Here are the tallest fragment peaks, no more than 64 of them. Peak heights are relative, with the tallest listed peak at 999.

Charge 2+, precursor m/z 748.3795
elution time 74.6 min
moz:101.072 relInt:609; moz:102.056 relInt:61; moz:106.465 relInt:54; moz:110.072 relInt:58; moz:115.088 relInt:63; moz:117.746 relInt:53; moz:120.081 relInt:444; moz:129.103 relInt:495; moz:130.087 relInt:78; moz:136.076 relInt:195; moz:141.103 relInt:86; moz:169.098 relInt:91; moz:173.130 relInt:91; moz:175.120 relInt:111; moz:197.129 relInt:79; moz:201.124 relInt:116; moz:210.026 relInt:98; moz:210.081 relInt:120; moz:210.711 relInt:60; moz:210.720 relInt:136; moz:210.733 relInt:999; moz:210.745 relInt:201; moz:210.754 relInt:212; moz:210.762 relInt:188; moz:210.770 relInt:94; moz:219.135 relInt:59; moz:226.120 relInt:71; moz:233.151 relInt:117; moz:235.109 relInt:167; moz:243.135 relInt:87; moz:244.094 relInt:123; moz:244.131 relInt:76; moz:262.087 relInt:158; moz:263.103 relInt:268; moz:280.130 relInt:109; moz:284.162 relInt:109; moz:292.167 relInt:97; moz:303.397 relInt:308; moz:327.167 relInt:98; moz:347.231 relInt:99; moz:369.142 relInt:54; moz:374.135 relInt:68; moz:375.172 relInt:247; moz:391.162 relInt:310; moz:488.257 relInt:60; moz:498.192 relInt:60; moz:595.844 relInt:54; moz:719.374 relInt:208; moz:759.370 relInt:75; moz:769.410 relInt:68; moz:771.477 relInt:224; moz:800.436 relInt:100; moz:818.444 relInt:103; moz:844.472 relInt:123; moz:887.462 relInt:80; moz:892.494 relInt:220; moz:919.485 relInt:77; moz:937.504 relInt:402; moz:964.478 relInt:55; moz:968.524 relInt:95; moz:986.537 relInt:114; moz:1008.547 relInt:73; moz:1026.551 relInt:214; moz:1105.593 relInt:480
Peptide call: FDQPAPAGTTYKVT, firm, 99%
Modified residues: none
Chemical formula: C68H102N16O22
Monoisotopic mass: 1494.7355 Da
Intensity explained: 36%
Cleavages seen: 7 of 13
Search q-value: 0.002
Termini: one end was not made by the enzyme
Stretches of unproven order: F1-D2, P6-A7, G8-Y11, V13-T14
Fragment matches:
moz:101.072 relInt:609 annotation:imm. Q; moz:102.056 relInt:61 annotation:y1-H2O; moz:106.465 relInt:54 annotation:?; moz:110.072 relInt:58 annotation:?; moz:115.088 relInt:63 annotation:?; moz:117.746 relInt:53 annotation:?; moz:120.081 relInt:444 annotation:imm. F; moz:129.103 relInt:495 annotation:?; moz:130.087 relInt:78 annotation:?; moz:136.076 relInt:195 annotation:imm. Y; moz:141.103 relInt:86 annotation:?; moz:169.098 relInt:91 annotation:?; moz:173.130 relInt:91 annotation:?; moz:175.120 relInt:111 annotation:?; moz:197.129 relInt:79 annotation:?; moz:201.124 relInt:116 annotation:y2-H2O; moz:210.026 relInt:98 annotation:?; moz:210.081 relInt:120 annotation:?; moz:210.711 relInt:60 annotation:?; moz:210.720 relInt:136 annotation:?; moz:210.733 relInt:999 annotation:?; moz:210.745 relInt:201 annotation:?; moz:210.754 relInt:212 annotation:?; moz:210.762 relInt:188 annotation:?; moz:210.770 relInt:94 annotation:?; moz:219.135 relInt:59 annotation:y2; moz:226.120 relInt:71 annotation:int. PAG; moz:233.151 relInt:117 annotation:?; moz:235.109 relInt:167 annotation:a2; moz:243.135 relInt:87 annotation:?; moz:244.094 relInt:123 annotation:?; moz:244.131 relInt:76 annotation:?; moz:262.087 relInt:158 annotation:?; moz:263.103 relInt:268 annotation:b2; moz:280.130 relInt:109 annotation:?; moz:284.162 relInt:109 annotation:?; moz:292.167 relInt:97 annotation:?; moz:303.397 relInt:308 annotation:?; moz:327.167 relInt:98 annotation:int. PAGT; moz:347.231 relInt:99 annotation:y3; moz:369.142 relInt:54 annotation:?; moz:374.135 relInt:68 annotation:b3-NH3; moz:375.172 relInt:247 annotation:?; moz:391.162 relInt:310 annotation:b3; moz:488.257 relInt:60 annotation:?; moz:498.192 relInt:60 annotation:?; moz:595.844 relInt:54 annotation:?; moz:719.374 relInt:208 annotation:?; moz:759.370 relInt:75 annotation:?; moz:769.410 relInt:68 annotation:y7; moz:771.477 relInt:224 annotation:?; moz:800.436 relInt:100 annotation:?; moz:818.444 relInt:103 annotation:?; moz:844.472 relInt:123 annotation:?; moz:887.462 relInt:80 annotation:?; moz:892.494 relInt:220 annotation:?; moz:919.485 relInt:77 annotation:y9-H2O; moz:937.504 relInt:402 annotation:y9; moz:964.478 relInt:55 annotation:?; moz:968.524 relInt:95 annotation:?; moz:986.537 relInt:114 annotation:?; moz:1008.547 relInt:73 annotation:y10; moz:1026.551 relInt:214 annotation:?; moz:1105.593 relInt:480 annotation:y11

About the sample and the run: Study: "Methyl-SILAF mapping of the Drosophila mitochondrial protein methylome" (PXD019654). The sample under study is from Drosophila melanogaster. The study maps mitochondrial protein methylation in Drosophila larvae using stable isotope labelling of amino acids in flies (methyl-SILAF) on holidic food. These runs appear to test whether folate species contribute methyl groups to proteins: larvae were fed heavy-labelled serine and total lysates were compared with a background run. Digestion protease: trypsin. Dissociation method: HCD.